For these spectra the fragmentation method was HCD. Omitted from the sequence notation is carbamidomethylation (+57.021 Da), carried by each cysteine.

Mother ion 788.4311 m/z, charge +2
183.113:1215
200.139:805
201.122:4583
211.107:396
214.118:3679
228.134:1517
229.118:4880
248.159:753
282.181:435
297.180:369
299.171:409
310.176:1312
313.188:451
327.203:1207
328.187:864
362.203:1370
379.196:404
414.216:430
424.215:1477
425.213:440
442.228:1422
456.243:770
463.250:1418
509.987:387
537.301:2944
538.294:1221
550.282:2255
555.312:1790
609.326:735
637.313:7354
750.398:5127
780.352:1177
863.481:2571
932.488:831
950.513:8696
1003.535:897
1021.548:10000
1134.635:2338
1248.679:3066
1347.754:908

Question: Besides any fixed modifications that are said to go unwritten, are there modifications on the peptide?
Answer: None.

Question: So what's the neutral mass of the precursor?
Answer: The expression (m/z − 1.00728) × 2 evaluates to 1574.848 Da.

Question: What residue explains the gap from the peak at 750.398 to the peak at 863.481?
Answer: That is a gap of 113.083, so it matches leucine or isoleucine (L/I) (residue mass 113.084).

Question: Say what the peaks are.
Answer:
y2 +TK: 248.159
y3 +N: 362.203
y4 +T: 463.250
y5 +S: 550.282
y6 +S: 637.313
y7 +I: 750.398
y8 +L: 863.481
y9 +S: 950.513
y10 +A: 1021.548
y11 +L: 1134.635
y12 +N: 1248.679
y13 +V: 1347.754
b2 +EV: 229.118
b3 +V: 328.187
b4 +N: 442.228
b5 +L: 555.312
y10-H2O: 1003.535
b2-H2O: 211.107
b3-H2O: 310.176
b4-H2O: 424.215
b5-H2O: 537.301
b6-NH3: 609.326
a2: 201.122
internal NL-CO: 200.139
internal VN: 214.118
internal NL: 228.134
internal NLA: 299.171
internal VVN: 313.188
internal VNL: 327.203

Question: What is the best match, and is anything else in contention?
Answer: EVVNLASLISSTNTK
Certainty: near certain

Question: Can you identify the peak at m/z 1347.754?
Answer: For m/z 1347.754, the assignment is y13: the last 13 residues (VNLASLISSTNTK), charge 1+.

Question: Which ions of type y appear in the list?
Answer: y2, y3, y4, y5, y6, y7, y8, y9, y10, y11, y12 and y13.